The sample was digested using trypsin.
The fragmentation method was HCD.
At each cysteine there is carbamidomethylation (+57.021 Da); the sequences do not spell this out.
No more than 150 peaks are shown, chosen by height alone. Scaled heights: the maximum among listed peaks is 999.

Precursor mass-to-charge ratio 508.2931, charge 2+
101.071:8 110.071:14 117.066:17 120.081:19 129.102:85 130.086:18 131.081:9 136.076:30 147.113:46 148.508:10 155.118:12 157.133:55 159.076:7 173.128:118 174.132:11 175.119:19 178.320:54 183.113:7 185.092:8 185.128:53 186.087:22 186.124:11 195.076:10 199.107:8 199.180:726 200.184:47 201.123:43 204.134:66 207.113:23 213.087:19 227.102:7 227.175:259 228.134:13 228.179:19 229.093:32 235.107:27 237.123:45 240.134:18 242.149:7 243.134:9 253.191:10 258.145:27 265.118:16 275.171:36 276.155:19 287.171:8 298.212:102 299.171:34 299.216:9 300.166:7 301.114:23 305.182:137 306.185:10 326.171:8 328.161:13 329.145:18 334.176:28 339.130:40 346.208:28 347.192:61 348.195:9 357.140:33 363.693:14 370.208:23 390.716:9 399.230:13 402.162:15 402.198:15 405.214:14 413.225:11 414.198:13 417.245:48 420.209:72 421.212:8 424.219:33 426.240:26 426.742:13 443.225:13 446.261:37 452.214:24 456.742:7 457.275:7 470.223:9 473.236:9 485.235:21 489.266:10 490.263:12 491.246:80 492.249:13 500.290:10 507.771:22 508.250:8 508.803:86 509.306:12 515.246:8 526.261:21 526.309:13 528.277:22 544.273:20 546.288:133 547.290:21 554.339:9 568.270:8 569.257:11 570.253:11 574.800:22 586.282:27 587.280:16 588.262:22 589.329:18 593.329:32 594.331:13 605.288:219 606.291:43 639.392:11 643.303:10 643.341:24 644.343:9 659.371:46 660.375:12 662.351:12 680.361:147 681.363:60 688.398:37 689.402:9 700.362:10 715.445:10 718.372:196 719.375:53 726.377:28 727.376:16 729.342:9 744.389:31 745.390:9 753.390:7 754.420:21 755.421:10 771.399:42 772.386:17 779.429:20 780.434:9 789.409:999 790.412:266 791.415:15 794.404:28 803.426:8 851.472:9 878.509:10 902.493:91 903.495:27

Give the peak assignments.
789.409	y8
199.180	a2
790.412	y8 13C
227.175	b2
605.288	y6
718.372	y7
305.182	y3
298.212	b3
902.493	y9
129.102	y1-H2O
491.246	y5
420.209	y4
204.134	y2
157.133	IA-CO internal
185.128	IA internal
719.375	y7 13C
200.184	a2 13C
147.113	y1
237.123	y5-H2O(2+)
606.291	y6 13C
771.399	y8-H2O
299.171	ALN internal
903.495	y9 13C
370.208	ALNA internal
301.114	NAD internal
588.262	y6-NH3
186.087	NA internal
228.179	b2 13C
130.086	y1-NH3
772.386	y8-NH3
791.415	y8 13C2
402.162	NADT internal
402.198	y4-H2O
228.134	LN internal
492.249	y5 13C
414.198	LNAD internal
186.124	y2-H2O
306.185	y3 13C
700.362	y7-H2O
473.236	y5-H2O
131.081	TG-CO internal
299.216	b3 13C
287.171	y3-H2O
421.212	y4 13C
159.076	TG internal

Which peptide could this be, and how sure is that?
LIALNADTGK
Chance of being right: 0.95
Apparently also in the isolation window: SLKEGQTVSFVAEK/3 at m/z 508.28, with b2 201.123, y2 276.155, y3 347.192, y4 446.261, y5 593.329, b6 643.341, y6 680.361, b7 744.389, y7 779.429